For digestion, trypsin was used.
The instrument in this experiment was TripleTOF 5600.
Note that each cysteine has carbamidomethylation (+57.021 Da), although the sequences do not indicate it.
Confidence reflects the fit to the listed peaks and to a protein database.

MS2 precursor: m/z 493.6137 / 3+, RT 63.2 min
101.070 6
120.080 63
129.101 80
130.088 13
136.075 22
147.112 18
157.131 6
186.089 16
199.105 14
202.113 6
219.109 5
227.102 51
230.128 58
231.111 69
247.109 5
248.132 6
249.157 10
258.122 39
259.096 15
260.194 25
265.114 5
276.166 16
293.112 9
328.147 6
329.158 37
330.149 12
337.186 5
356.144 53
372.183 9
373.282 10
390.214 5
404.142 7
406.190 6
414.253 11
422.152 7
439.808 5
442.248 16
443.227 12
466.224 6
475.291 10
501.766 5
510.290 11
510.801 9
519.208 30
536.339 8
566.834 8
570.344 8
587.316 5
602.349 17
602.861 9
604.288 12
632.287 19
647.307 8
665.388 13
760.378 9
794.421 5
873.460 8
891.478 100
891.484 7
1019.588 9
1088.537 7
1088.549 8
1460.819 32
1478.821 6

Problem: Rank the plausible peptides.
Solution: QFALKPEEYILK
ID confidence: very high

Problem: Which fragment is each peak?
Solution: 147.112 y1; 260.194 y2; 373.282 y3; 536.339 y4; 665.388 y5; 794.421 y6; 891.484 y7; 1019.588 y8; 510.290 y8++; 566.834 y9++; 602.349 y10++; 129.101 y1-H2O; 130.088 y1-NH3; 873.460 y7-H2O; 258.122 b2-H2O; 329.158 b3-H2O; 330.149 b3-NH3; 442.248 b4-H2O; 443.227 b4-NH3; 570.344 b5-H2O; 1088.537 b9-H2O; 101.070 a1; 1478.821 p; 356.144 internal-PEE; 404.142 internal-EEY-H2O; 422.152 internal-EEY; 519.208 internal-PEEY; 632.287 internal-PEEYI; 120.080 F immonium; 136.075 Y immonium

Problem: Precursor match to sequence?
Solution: The expected m/z is 493.6133, making the error +0.8 ppm.

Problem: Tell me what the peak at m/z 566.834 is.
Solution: m/z 566.834 = y9++; the last 9 residues (LKPEEYILK), charge 2+.

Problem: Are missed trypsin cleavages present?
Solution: None.